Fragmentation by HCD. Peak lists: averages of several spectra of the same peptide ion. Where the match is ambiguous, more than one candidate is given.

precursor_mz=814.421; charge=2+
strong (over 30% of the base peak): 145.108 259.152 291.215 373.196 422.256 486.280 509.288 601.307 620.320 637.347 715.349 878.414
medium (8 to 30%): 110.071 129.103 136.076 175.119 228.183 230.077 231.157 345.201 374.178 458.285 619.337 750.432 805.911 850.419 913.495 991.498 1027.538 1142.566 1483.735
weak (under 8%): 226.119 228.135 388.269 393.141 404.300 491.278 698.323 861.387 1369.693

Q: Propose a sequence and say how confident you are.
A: (itraq4)-NNLDNYIQSMK(itraq4) (prob. 0.99)

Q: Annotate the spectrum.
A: immonium Y 136.076 | intact tag 145.108 | internal NL 228.135 | internal DN 230.077 | a1 231.157 | b1 259.152 | y1 291.215 | a2 345.201 | b2 373.196 | internal DNY 393.141 | y2 422.256 | a3 458.285 | b3 486.280 | y3-H2O 491.278 | y3 509.288 | b4 601.307 | y4-H2O 619.337 | y4-NH3 620.320 | y4 637.347 | b5-NH3 698.323 | b5 715.349 | y5 750.432 | precursor-NH3++ 805.911 | a6 850.419 | b6-NH3 861.387 | b6 878.414 | y6 913.495 | b7 991.498 | y7 1027.538 | y8 1142.566 | y10 1369.693

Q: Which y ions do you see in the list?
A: y1, y2, y3, y4, y5, y6, y7, y8 and y10.